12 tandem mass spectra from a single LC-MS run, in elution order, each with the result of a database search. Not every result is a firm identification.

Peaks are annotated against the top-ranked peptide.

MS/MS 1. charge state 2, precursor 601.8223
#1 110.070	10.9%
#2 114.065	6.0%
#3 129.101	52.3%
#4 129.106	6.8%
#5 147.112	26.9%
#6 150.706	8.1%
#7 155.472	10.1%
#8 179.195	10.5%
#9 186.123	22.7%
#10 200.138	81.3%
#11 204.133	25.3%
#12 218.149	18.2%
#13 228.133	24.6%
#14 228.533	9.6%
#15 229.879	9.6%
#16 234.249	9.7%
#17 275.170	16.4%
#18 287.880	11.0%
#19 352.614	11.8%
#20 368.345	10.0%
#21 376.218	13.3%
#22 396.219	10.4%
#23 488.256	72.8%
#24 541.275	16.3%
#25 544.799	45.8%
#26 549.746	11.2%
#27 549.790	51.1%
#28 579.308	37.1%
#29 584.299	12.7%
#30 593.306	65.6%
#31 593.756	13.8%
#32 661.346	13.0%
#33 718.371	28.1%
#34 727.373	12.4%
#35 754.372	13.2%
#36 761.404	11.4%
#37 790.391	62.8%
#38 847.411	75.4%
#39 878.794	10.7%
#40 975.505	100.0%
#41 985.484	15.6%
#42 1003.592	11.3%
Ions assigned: 129.101 [y1-H2O]; 147.112 [y1]; 200.138 [a2]; 218.149 [y2]; 228.133 [b2]; 376.218 [y4]; 396.219 [b3-NH3]; 488.256 [y9^2]; 544.799 [y10^2]; 593.306 [parent-NH3^2]; 661.346 [y7]; 790.391 [y8]; 975.505 [y9]; 985.484 [b9]
Peptide: NLK(cam)EDGISAAK, 45%; else NLKED(cam)GISAAK, 15%; else NLKE(cam)DGISAAK, 15%; else other, 25%
Measured neutral mass: 1201.630 Da

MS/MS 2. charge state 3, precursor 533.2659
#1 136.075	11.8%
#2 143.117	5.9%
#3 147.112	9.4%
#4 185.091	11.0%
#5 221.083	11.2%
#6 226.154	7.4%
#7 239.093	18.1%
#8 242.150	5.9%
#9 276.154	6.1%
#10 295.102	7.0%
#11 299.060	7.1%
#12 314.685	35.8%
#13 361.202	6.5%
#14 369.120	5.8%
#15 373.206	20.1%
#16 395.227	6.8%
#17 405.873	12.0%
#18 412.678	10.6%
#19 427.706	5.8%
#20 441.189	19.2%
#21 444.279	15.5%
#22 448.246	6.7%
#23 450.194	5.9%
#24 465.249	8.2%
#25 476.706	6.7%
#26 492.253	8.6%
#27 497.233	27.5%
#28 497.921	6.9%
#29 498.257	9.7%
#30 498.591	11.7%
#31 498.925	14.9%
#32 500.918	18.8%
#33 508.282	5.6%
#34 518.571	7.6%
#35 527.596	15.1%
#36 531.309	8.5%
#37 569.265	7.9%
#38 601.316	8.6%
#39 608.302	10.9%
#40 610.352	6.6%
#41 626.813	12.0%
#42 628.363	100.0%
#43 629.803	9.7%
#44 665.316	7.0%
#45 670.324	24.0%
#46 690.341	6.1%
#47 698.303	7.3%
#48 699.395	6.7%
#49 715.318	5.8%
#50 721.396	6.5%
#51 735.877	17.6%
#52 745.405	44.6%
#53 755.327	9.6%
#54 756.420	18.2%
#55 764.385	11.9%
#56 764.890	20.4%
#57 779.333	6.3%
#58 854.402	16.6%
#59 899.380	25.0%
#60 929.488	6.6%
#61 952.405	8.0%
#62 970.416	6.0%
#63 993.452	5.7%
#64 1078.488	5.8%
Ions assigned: 147.112 [y1]; 314.685 [y6^2]; 395.227 [int PSPL]; 412.678 [b8-H2O^2]; 441.189 [b9-H2O^2]; 444.279 [y4]; 450.194 [b9^2]; 476.706 [b10-H2O^2]; 531.309 [y5]; 569.265 [b5]; 610.352 [y6-H2O]; 628.363 [y6]; 698.303 [b6]; 699.395 [y7]; 755.327 [b7]; 756.420 [y8]; 899.380 [b9]; 952.405 [b10-H2O]; 970.416 [b10]
Peptide: K(cm)PGNNEGSGAPSPLSK, 55%; else other, 45%
Measured neutral mass: 1596.776 Da

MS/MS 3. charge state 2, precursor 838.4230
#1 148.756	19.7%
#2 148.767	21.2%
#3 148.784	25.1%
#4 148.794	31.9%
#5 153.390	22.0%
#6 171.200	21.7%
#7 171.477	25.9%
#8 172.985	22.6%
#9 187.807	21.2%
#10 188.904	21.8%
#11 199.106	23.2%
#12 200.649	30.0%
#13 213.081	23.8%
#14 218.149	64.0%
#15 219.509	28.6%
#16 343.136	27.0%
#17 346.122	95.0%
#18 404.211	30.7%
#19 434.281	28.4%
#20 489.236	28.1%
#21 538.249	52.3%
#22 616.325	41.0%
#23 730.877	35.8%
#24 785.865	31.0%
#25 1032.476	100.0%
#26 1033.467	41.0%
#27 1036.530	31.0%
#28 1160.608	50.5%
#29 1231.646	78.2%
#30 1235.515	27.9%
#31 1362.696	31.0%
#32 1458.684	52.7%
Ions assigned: 218.149 [y2]; 346.122 [b3]; 404.211 [y4]; 616.325 [y11^2]; 1160.608 [y10]; 1231.646 [y11]; 1458.684 [b13]
Peptide: SEEVATK(cam)EELVADAK, 15%; else SEEVATKE(cam)ELVADAK, 10%; else SEEVATKEE(cam)LVADAK, 10%; else other, 65%
Measured neutral mass: 1674.831 Da

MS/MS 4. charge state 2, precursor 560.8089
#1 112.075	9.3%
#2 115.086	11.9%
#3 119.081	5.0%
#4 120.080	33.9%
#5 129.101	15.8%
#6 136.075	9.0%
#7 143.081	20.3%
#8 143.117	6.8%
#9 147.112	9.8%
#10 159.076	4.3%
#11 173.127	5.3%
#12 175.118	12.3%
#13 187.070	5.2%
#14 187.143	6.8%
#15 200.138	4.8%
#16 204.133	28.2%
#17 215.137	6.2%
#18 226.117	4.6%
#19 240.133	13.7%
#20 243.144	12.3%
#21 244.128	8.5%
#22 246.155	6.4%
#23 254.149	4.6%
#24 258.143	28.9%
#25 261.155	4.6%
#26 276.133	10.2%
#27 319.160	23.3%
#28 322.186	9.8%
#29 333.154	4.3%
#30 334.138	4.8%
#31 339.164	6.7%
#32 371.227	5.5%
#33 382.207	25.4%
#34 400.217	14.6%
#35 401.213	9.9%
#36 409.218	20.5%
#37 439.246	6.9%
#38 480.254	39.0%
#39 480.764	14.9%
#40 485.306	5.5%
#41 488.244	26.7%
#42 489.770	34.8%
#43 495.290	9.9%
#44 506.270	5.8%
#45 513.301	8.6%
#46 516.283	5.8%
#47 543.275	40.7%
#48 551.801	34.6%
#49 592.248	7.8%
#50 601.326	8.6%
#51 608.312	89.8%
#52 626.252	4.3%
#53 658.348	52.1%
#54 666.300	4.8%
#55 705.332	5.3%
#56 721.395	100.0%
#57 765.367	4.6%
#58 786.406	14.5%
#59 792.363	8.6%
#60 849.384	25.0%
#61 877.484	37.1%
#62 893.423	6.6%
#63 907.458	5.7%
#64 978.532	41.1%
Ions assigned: 115.086 [a2]; 120.080 [F immonium]; 143.081 [b2]; 159.076 [int AS]; 175.118 [y1]; 226.117 [b3-H2O]; 240.133 [int TK(fo)-H2O]; 244.128 [b3]; 258.143 [int TK(fo)]; 322.186 [y2]; 371.227 [int TK(fo)I]; 382.207 [b4-H2O]; 400.217 [b4]; 409.218 [y3]; 439.246 [y7^2]; 480.254 [y4]; 480.764 [y8-H2O^2]; 485.306 [a5]; 489.770 [y8^2]; 495.290 [b5-H2O]; 513.301 [b5]; 516.283 [y9-H2O^2]; 551.801 [parent-H2O^2]; 608.312 [y5]; 721.395 [y6]; 877.484 [y7]; 978.532 [y8]
Peptide: AATK(fo)IQASFR, 90%
Modified residues: formylation on K4; Precursor error: -0.4 ppm; Protein match: Neuromodulin (GAP43, P17677); Measured neutral mass: 1119.603 Da

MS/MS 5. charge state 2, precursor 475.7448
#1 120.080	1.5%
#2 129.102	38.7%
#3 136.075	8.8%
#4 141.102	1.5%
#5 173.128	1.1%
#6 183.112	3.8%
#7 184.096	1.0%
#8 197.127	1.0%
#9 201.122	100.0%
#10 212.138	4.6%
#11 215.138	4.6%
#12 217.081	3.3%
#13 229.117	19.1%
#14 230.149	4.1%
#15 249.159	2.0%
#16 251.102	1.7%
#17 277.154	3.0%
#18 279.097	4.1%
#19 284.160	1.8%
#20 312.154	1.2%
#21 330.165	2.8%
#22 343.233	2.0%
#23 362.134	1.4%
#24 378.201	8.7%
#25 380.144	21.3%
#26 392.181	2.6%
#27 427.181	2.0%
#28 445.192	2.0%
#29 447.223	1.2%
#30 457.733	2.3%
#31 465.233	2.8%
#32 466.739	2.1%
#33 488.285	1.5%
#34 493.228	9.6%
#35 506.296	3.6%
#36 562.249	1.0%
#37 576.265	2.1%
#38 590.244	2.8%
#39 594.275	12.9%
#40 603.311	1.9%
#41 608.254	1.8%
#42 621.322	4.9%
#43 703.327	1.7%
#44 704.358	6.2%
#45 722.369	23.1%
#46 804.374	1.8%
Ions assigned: 129.102 [y1-H2O]; 197.127 [int LT-H2O]; 201.122 [a2]; 215.138 [int LT]; 229.117 [b2]; 230.149 [y2-H2O]; 312.154 [b3-H2O]; 330.165 [b3]; 343.233 [y3-H2O]; 362.134 [int TME]; 466.739 [parent-H2O^2]; 562.249 [a5]; 590.244 [b5]; 603.311 [y5-H2O]; 621.322 [y5]; 703.327 [b6]; 704.358 [y6-H2O]; 722.369 [y6]; 804.374 [b7]
Peptide: EVTMELTK, 40%; else (cam)-EFLEVEK, 10%; else other, 50%
Measured neutral mass: 949.475 Da

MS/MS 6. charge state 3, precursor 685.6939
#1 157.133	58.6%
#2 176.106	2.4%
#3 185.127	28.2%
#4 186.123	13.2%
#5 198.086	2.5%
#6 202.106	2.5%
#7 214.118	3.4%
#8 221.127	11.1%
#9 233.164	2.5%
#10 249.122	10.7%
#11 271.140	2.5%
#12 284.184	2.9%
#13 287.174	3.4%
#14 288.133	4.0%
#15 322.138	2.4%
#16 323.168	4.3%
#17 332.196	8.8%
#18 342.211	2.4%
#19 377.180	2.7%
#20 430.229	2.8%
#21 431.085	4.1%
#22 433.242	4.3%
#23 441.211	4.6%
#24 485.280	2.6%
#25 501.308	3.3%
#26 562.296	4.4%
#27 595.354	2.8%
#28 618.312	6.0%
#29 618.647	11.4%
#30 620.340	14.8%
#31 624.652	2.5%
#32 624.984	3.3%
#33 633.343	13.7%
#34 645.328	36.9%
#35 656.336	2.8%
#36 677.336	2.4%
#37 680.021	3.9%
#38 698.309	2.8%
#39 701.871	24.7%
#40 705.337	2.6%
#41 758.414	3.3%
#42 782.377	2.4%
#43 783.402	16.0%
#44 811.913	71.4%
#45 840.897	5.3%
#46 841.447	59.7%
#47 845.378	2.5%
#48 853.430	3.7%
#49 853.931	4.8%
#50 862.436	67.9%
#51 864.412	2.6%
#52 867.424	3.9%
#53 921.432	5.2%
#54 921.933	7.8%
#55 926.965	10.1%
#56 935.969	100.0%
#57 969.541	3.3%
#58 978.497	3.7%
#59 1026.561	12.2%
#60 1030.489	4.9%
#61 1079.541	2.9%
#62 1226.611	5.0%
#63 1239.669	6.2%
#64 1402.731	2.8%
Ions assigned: 157.133 [a2]; 185.127 [b2]; 186.123 [int GK]; 214.118 [int GK(fo)]; 221.127 [int FT-CO]; 249.122 [int FT]; 271.140 [int GK(fo)G]; 322.138 [int TGY]; 323.168 [y6^2]; 332.196 [b3]; 342.211 [int K(fo)GK]; 377.180 [int YGK(fo)]; 433.242 [b4]; 620.340 [y12^2]; 645.328 [y6]; 656.336 [b12^2]; 701.871 [y13^2]; 783.402 [y14^2]; 811.913 [y15^2]; 841.447 [y8]; 853.430 [y16-H2O^2]; 853.931 [y16-NH3^2]; 862.436 [y16^2]; 926.965 [y17-H2O^2]; 935.969 [y17^2]; 969.541 [y9]; 1026.561 [y10]; 1239.669 [y12]; 1402.731 [y13]
Peptide: AIFTGYYGK(fo)GKPVPTQGSR, 85%; else other, 15%
Modified residues: formylation on K9; Precursor error: +0.7 ppm; Protein match: 2',3'-cyclic-nucleotide 3'-phosphodiesterase (CNP, P09543); Measured neutral mass: 2054.060 Da

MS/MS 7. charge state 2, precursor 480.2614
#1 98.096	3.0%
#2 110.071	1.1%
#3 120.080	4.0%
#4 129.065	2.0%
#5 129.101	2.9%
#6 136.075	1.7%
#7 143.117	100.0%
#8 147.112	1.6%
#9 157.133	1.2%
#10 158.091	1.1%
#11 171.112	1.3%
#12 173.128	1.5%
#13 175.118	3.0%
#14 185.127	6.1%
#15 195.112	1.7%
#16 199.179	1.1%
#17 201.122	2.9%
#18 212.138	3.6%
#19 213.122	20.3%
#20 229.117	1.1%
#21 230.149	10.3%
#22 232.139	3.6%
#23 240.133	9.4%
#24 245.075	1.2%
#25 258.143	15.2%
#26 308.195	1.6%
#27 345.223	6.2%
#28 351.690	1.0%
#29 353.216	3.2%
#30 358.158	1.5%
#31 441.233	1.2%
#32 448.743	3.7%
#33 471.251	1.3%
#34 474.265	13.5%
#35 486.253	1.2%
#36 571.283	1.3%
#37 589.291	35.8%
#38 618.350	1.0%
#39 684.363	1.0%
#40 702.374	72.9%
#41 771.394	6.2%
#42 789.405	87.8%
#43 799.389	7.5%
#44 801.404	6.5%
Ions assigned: 143.117 [a1]; 158.091 [y1-NH3]; 171.112 [b1]; 173.128 [int SL-CO]; 175.118 [y1]; 201.122 [int SL]; 229.117 [int LD]; 230.149 [a2]; 232.139 [y2]; 240.133 [b2-H2O]; 245.075 [int DE]; 258.143 [b2]; 345.223 [y3]; 351.690 [y6^2]; 353.216 [b3-H2O]; 358.158 [int LDE]; 471.251 [parent-H2O^2]; 474.265 [y4]; 486.253 [b4]; 571.283 [y5-H2O]; 589.291 [y5]; 684.363 [y6-H2O]; 702.374 [y6]; 771.394 [y7-H2O]; 789.405 [y7]
Peptide: (cam)-LSLDELGR, 75%; else other, 25%
Measured neutral mass: 958.508 Da

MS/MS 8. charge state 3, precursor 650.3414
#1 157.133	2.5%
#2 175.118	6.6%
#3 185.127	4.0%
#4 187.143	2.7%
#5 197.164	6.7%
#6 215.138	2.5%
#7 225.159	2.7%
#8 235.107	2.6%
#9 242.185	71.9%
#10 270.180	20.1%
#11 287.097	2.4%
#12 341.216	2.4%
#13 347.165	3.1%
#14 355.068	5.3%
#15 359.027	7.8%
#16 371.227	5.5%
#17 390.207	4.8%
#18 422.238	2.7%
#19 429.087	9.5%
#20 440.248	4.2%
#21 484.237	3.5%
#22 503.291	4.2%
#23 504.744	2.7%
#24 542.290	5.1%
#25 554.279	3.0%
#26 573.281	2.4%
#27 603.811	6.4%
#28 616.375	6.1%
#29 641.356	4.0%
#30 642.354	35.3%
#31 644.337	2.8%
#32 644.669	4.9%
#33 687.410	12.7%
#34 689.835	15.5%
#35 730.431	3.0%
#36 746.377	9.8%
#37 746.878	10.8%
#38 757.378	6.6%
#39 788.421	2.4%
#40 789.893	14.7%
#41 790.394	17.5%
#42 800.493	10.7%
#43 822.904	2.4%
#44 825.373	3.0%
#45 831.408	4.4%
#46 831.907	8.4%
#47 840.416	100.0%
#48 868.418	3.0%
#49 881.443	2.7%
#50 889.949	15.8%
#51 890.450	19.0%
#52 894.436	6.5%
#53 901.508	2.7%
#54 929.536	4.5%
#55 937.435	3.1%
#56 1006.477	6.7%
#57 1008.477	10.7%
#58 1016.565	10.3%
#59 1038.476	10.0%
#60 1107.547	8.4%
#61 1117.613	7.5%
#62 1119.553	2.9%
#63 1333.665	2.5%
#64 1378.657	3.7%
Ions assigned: 175.118 [y1]; 242.185 [a2]; 270.180 [b2]; 347.165 [y3]; 371.227 [b3]; 440.248 [b4-H2O]; 504.744 [y9^2]; 554.279 [y10^2]; 603.811 [y11^2]; 642.354 [y6]; 644.337 [parent-H2O^3]; 644.669 [parent-H2O^3 M+1]; 689.835 [y13^2]; 746.377 [y14^2]; 746.878 [y14^2 M+1]; 757.378 [y7]; 789.893 [y15^2]; 790.394 [y15^2 M+1]; 831.408 [y16-H2O^2]; 831.907 [y16-NH3^2]; 840.416 [y16^2]; 881.443 [y17-NH3^2]; 889.949 [y17^2]; 890.450 [y17^2 M+1]; 894.436 [y8]; 1008.477 [y9]; 1107.547 [y10]; 1378.657 [y13]
Peptide: (cam)-LVTSIGDVVNHDPVVGDR, 80%; else other, 20%
Measured neutral mass: 1948.002 Da

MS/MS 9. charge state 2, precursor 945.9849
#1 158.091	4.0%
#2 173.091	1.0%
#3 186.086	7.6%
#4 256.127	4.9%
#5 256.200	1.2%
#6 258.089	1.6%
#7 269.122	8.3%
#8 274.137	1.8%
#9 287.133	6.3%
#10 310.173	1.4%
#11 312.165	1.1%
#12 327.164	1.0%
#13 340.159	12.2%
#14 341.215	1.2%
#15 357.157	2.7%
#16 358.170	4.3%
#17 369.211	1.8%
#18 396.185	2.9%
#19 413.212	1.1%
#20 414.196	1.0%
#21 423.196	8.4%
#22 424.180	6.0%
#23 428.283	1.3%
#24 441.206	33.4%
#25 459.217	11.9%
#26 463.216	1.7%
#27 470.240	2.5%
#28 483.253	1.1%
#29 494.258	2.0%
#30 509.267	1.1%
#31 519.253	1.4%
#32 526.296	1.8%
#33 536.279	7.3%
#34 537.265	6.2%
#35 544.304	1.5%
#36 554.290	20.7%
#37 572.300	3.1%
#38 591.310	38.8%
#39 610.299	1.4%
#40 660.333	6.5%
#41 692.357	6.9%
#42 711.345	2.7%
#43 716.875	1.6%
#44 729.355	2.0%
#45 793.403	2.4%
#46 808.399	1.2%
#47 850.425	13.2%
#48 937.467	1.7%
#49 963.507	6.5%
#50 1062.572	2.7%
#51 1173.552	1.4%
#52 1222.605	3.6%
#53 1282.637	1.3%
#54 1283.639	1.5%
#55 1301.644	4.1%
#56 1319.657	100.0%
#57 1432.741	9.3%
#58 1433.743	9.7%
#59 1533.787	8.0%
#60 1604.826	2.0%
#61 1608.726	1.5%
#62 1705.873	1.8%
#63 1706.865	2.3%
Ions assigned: 158.091 [a2]; 173.091 [int AT]; 186.086 [b2]; 256.127 [int TAT-H2O]; 258.089 [int PC(cam)]; 269.122 [b3-H2O]; 274.137 [int TAT]; 287.133 [b3]; 310.173 [y2]; 340.159 [b4-H2O]; 357.157 [int PC(cam)V]; 358.170 [b4]; 441.206 [b5-H2O]; 459.217 [b5]; 470.240 [int LPC(cam)V]; 494.258 [y4]; 544.304 [a6]; 554.290 [b6-H2O]; 572.300 [b6]; 591.310 [y5]; 660.333 [y12^2]; 692.357 [y6]; 716.875 [y13^2]; 793.403 [y7]; 850.425 [y8]; 937.467 [parent-NH3^2]; 963.507 [y9]; 1062.572 [y10]; 1222.605 [y11]; 1282.637 [b13-H2O]; 1283.639 [b13-H2O M+1]; 1301.644 [y12-H2O]; 1319.657 [y12]; 1432.741 [y13]; 1433.743 [y13 M+1]; 1533.787 [y14]; 1604.826 [y15]; 1705.873 [y16]; 1706.865 [y16 M+1]
Peptide: (cam)-GATATLPC(cam)VLGTTPPSYK, 65%; else other, 35%
Measured neutral mass: 1889.955 Da

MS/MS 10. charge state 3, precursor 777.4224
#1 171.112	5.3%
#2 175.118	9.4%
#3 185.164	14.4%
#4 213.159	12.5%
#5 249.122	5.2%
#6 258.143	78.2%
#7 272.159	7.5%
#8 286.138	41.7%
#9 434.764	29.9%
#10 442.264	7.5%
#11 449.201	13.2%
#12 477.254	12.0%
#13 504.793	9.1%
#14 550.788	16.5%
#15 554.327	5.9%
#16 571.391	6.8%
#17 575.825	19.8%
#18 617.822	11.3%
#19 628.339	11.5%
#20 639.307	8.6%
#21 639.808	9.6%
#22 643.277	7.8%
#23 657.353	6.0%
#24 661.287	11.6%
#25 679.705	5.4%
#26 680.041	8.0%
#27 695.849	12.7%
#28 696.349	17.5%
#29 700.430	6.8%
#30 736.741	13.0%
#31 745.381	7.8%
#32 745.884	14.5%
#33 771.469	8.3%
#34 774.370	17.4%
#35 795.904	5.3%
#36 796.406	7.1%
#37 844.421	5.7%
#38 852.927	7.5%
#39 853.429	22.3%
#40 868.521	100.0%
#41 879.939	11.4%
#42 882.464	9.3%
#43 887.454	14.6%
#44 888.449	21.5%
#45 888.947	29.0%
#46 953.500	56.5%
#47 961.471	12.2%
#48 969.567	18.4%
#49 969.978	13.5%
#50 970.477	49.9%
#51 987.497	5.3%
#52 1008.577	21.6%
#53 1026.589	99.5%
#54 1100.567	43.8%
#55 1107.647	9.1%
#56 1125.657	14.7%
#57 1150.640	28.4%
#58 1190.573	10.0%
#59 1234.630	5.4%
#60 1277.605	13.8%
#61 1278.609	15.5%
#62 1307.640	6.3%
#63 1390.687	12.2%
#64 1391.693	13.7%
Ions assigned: 175.118 [y1]; 258.143 [int VGT]; 434.764 [y8^2]; 504.793 [y10-H2O^2]; 554.327 [y11-H2O^2]; 571.391 [y5]; 700.430 [y6]; 771.469 [y7]; 868.521 [y8]; 969.567 [y9]; 987.497 [b11]; 1008.577 [y10-H2O]; 1026.589 [y10]; 1107.647 [y11-H2O]; 1125.657 [y11]
Peptide: (cam)-AVIGMTAGATGAFVGTPAEVALIR, 25%; else AVIGM(cam)TAGATGAFVGTPAEVALIR, 15%; else other, 60%
Measured neutral mass: 2329.245 Da

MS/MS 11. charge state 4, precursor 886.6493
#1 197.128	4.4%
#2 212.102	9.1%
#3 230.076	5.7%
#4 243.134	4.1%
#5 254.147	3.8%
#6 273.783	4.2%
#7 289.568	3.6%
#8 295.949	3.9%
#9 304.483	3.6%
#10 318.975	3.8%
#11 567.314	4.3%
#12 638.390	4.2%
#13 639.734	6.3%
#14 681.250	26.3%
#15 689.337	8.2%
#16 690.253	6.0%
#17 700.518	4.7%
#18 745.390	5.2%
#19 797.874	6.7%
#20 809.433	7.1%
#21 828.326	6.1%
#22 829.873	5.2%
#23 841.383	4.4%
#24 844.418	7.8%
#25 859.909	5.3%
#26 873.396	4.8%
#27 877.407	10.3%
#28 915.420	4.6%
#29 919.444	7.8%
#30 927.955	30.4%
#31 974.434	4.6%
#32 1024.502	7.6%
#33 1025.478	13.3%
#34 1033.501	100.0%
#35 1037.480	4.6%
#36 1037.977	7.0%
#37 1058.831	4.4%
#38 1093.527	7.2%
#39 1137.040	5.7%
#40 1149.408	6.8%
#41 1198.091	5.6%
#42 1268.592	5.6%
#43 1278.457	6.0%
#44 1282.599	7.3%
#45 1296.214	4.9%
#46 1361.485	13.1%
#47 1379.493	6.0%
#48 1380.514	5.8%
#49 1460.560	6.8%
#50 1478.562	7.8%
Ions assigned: 197.128 [int VP]; 212.102 [int PN]; 230.076 [b2]; 243.134 [int EL]; 567.314 [y4]; 639.734 [b11^2]; 681.250 [b12-H2O^2]; 689.337 [y17^3]; 690.253 [b12^2]; 809.433 [y6]; 919.444 [y15-NH3^2]; 927.955 [y15^2]; 1024.502 [y17-H2O^2]; 1033.501 [y17^2]; 1149.408 [b10]; 1198.091 [y20^2]; 1278.457 [b11]; 1282.599 [y10]; 1361.485 [b12-H2O]; 1379.493 [b12]; 1460.560 [b13-H2O]; 1478.562 [b13]
Peptide: (cam)-GDEDTKDDSEETVPNPFSQLTDQELEEYKK, 25%; else GD(cam)EDTKDDSEETVPNPFSQLTDQELEEYKK, 5%; else other, 70%
Measured neutral mass: 3542.568 Da

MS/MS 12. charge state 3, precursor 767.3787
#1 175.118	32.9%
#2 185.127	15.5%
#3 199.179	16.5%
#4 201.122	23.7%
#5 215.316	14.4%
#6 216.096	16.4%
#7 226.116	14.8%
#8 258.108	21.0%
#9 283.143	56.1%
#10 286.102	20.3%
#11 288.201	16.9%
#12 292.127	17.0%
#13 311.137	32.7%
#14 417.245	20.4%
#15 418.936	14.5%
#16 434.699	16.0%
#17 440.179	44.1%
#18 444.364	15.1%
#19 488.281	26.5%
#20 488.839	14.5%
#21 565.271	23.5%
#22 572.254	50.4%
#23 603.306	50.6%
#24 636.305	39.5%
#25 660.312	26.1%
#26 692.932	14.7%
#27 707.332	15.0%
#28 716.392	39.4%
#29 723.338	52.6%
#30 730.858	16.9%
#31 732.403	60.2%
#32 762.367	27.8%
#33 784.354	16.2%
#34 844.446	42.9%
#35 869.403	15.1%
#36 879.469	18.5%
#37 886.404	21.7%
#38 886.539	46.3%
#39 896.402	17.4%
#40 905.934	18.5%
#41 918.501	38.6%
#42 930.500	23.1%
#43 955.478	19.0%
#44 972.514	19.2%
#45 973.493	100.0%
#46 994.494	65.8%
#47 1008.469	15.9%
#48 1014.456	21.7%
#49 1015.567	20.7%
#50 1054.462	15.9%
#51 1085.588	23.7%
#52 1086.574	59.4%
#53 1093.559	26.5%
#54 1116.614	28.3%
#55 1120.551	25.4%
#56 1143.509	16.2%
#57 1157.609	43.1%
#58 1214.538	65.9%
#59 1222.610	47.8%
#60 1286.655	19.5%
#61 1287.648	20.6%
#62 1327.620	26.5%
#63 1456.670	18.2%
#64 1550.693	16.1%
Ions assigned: 175.118 [y1]; 185.127 [int IA]; 258.108 [int QE]; 283.143 [b5^2]; 288.201 [y2]; 292.127 [int YQ]; 417.245 [y3]; 434.699 [b8-H2O^2]; 488.281 [y4]; 565.271 [b5]; 572.254 [b10^2]; 603.306 [y5]; 636.305 [b6]; 716.392 [y6]; 723.338 [b7]; 784.354 [b14-NH3^2]; 844.446 [y7]; 886.404 [b8]; 955.478 [y8-H2O]; 973.493 [y8]; 1014.456 [b9]; 1086.574 [y9]; 1143.509 [b10]; 1157.609 [y10]; 1214.538 [b11]; 1286.655 [y11]; 1287.648 [y11 M+1]; 1327.620 [b12]; 1456.670 [b13]
Peptide: HQADIASYQEAIQ(deam)QLDAELR, 98%
Modified residues: deamidation on Q13; Precursor error: +2.7 ppm; Protein match: Neurofilament heavy polypeptide (NEFH, P12036); Measured neutral mass: 2299.114 Da

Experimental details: Species: Homo sapiens. Exploratory study of the proteome of neuromelanin granules and the surrounding substantia nigra tissue, isolated by laser microdissection from post-mortem brains of dementia with Lewy bodies cases and healthy controls. Global label-free data-dependent proteomics was validated by targeted parallel reaction monitoring. The digest was prepared with trypsin. Instrument: Orbitrap Fusion Lumos (fragmentation by HCD).